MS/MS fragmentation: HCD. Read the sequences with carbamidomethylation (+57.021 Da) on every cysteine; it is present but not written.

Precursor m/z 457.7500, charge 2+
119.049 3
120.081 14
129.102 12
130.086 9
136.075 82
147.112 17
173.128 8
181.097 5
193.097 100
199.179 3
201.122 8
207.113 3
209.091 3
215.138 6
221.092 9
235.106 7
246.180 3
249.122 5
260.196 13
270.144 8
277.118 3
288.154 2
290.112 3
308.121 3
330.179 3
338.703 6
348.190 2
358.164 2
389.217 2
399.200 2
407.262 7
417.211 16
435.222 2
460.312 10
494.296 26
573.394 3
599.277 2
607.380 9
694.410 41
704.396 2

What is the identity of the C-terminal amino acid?
Lysine, i.e. K.

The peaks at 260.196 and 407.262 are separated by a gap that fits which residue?
gap=147.066; residue=phenylalanine (F); residue mass=147.068

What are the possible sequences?
GYSISFLK 99%

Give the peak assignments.
imm(F): 120.081
y1-H2O: 129.102
y1-NH3: 130.086
imm(Y): 136.075
y1: 147.112
int(SI-CO): 173.128
a2: 193.097
int(SI): 201.122
int(SF-CO): 207.113
b2: 221.092
int(SF): 235.106
y2: 260.196
int(SIS-H2O): 270.144
int(SIS): 288.154
b3-H2O: 290.112
b3: 308.121
int(ISF-H2O): 330.179
y6-H2O²⁺: 338.703
int(ISF): 348.190
y3: 407.262
int(SISF): 435.222
y4: 494.296
y5: 607.380
y6: 694.410

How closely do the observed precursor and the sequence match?
The m/z calculates to 457.7527, so the error is -6.0 ppm.